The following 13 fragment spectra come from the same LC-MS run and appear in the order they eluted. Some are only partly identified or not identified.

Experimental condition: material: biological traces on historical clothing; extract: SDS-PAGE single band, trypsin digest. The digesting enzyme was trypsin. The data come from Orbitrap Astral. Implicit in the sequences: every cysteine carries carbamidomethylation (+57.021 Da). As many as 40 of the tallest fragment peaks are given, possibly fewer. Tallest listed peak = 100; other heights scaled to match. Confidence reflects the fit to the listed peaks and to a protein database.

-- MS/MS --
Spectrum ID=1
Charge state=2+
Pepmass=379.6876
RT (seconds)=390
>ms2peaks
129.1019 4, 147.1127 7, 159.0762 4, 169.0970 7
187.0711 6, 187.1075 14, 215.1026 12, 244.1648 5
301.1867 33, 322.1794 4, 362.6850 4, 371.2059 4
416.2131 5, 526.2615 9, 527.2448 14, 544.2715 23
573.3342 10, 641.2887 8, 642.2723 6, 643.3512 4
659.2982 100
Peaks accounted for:
147.1127 → y1
244.1648 → y2
301.1867 → y3
416.2131 → y4
544.2715 → y5
659.2982 → y6
215.1026 → b2
129.1019 → y1-H2O
526.2615 → y5-H2O
527.2448 → y5-NH3
641.2887 → y6-H2O
642.2723 → y6-NH3
187.1075 → a2
Peptide: VDQDGPK, probability 99%

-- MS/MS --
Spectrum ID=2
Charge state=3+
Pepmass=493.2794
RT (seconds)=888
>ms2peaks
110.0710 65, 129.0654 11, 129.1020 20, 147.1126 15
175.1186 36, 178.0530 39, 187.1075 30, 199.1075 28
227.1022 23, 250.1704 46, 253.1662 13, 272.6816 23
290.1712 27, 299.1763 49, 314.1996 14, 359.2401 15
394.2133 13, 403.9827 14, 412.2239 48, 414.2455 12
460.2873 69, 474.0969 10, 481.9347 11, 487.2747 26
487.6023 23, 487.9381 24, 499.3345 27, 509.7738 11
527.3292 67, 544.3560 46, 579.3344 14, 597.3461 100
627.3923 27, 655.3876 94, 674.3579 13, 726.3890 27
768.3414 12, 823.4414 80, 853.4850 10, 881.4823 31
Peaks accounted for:
175.1186 → y1
359.2401 → y3
460.2873 → y4
597.3461 → y5
299.1763 → y5++
726.3890 → y6
823.4414 → y7
412.2239 → y7++
414.2455 → b4
527.3292 → b5
655.3876 → b6
881.4823 → b8
509.7738 → b9++
579.3344 → y5-H2O
290.1712 → y5-H2O++
674.3579 → y12-NH3++
253.1662 → b2-NH3
499.3345 → a5
627.3923 → a6
853.4850 → a8
487.2747 → precursor-H2O+++
487.6023 → precursor-NH3+++
199.1075 → internal-PE-CO
227.1022 → internal-PE
110.0710 → Imm-H
487.9381 → precursor-NH3+++ iso1
Peptide: LRGSIQPEHTLAR, probability 50% / LRGSLQPEHTLAR, probability 50%

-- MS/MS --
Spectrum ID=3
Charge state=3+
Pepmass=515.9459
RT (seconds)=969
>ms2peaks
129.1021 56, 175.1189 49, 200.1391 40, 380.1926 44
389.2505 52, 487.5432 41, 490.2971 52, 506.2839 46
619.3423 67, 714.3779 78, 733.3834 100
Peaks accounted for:
175.1189 → y1
389.2505 → y3
490.2971 → y4
619.3423 → y5
733.3834 → y6
200.1391 → b2
714.3779 → b8
Peptide: AKLEASGGVNETTLR, probability 99%

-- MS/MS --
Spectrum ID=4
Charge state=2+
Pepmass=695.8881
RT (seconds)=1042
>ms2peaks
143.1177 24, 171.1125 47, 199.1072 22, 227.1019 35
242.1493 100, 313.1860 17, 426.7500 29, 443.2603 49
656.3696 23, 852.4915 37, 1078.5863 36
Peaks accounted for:
443.2603 → y4
656.3696 → y7
852.4915 → y9
426.7500 → y9++
1078.5863 → y11
171.1125 → b2
242.1493 → b3
313.1860 → b4
143.1177 → a2
199.1072 → internal-PE-CO
227.1019 → internal-PE
Peptide: AVAAPEPVAAAPQAK, probability 90%

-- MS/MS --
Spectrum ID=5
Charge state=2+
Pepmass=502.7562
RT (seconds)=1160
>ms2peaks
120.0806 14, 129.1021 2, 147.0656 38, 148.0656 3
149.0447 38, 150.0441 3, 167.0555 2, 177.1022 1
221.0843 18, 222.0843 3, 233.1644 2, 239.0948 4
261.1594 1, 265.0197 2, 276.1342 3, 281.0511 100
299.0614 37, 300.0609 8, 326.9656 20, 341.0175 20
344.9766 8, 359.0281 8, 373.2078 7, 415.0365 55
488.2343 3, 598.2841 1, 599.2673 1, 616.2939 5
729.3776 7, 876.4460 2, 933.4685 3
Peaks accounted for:
373.2078 → y3
488.2343 → y4
616.2939 → y5
729.3776 → y6
876.4460 → y7
933.4685 → y8
276.1342 → b3
129.1021 → y1-H2O
598.2841 → y5-H2O
599.2673 → y5-NH3
120.0806 → Imm-F
Peptide: AGFLQDPEK, probability 90%

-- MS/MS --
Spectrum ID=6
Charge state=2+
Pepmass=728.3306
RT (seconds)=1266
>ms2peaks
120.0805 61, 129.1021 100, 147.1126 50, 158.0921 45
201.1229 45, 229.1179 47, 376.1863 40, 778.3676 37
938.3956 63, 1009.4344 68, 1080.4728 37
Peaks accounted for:
778.3676 → y7
938.3956 → y8
1080.4728 → y10
229.1179 → b2
376.1863 → b3
1009.4344 → b9
158.0921 → y1-NH3
201.1229 → a2
120.0805 → Imm-F
Peptide: DLFAACETTNTGR, probability 90%

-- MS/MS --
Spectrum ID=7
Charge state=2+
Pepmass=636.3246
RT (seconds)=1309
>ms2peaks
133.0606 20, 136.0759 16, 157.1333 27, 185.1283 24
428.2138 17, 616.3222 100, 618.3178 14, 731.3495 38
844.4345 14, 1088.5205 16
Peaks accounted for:
616.3222 → y5
731.3495 → y6
844.4345 → y7
185.1283 → b2
428.2138 → b4
157.1333 → a2
Peptide: LADQLDPALCR, probability 90%

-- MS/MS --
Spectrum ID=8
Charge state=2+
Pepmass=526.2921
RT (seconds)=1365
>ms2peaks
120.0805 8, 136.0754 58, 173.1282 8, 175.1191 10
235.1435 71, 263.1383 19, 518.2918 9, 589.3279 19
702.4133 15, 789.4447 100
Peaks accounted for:
175.1191 → y1
518.2918 → y4
589.3279 → y5
702.4133 → y6
789.4447 → y7
263.1383 → b2
235.1435 → a2
136.0754 → Imm-Y
Peptide: YVSLAETIR, probability 99%

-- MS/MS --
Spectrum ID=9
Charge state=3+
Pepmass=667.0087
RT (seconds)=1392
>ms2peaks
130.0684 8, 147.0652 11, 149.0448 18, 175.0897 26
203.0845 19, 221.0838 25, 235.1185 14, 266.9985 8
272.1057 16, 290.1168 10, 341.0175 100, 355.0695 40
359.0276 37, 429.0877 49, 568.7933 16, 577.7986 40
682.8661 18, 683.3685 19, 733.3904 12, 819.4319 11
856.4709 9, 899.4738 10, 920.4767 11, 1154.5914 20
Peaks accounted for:
819.4319 → y8
920.4767 → y9
1154.5914 → y11
577.7986 → y11++
682.8661 → y13++
733.3904 → y14++
203.0845 → b2
290.1168 → b3
568.7933 → y11-H2O++
272.1057 → b3-H2O
175.0897 → a2
683.3685 → y13++ iso1
Peptide: MASLMTPIPHTSAAQTVSR, probability 90%

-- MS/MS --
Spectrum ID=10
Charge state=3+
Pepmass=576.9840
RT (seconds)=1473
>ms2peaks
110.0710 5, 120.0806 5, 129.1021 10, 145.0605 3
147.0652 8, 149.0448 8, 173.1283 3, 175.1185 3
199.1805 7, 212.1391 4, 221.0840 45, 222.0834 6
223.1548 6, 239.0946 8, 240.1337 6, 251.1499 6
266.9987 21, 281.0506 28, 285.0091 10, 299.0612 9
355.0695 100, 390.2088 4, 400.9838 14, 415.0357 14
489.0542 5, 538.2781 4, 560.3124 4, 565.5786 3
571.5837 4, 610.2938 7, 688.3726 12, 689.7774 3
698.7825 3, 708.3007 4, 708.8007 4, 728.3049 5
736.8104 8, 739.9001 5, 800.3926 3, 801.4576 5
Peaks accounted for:
175.1185 → y1
390.2088 → y4
560.3124 → y6
688.3726 → y8
801.4576 → y9
739.9001 → y15++
251.1499 → b2
800.3926 → b7
223.1548 → a2
110.0710 → Imm-H
Peptide: HLYSLADKLGAAVGASR, probability 90%

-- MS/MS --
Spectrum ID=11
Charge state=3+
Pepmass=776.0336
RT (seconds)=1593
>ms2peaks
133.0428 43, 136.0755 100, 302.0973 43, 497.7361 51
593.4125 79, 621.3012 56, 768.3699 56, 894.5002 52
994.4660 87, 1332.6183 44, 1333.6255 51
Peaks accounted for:
621.3012 → y6
768.3699 → y7
994.4660 → y9
497.7361 → y9++
593.4125 → b5
894.5002 → b8
1332.6183 → b11
302.0973 → internal-ADD
133.0428 → Imm-C(cam)
136.0755 → Imm-Y
1333.6255 → b11 iso1
Peptide: RIPIIADDYCDPEFGTGCVK, probability 90%

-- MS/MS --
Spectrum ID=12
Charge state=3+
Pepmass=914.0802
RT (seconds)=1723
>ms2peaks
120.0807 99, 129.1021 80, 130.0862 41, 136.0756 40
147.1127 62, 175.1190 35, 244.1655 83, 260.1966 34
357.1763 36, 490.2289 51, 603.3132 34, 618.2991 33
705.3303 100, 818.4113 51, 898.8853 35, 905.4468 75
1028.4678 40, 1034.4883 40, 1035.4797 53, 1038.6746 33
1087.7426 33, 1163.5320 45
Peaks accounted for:
175.1190 → y1
618.2991 → y4
705.3303 → y5
818.4113 → y6
905.4468 → y7
1034.4883 → y8
1163.5320 → y9
490.2289 → b4
603.3132 → b5
357.1763 → internal-NEL
120.0807 → Imm-F
Peptide: VFNELIGDDESETQEESLSEQWR, probability 90%

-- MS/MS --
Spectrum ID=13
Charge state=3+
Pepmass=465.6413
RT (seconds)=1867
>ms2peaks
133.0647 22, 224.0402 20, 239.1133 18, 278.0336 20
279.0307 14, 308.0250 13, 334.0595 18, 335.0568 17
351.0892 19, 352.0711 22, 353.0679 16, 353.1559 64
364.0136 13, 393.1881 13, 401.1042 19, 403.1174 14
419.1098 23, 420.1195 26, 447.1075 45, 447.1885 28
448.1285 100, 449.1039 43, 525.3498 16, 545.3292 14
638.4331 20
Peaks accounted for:
545.3292 → y5
525.3498 → b5
638.4331 → b6
Peptide: RVVLGLIVAEVVK, probability 90%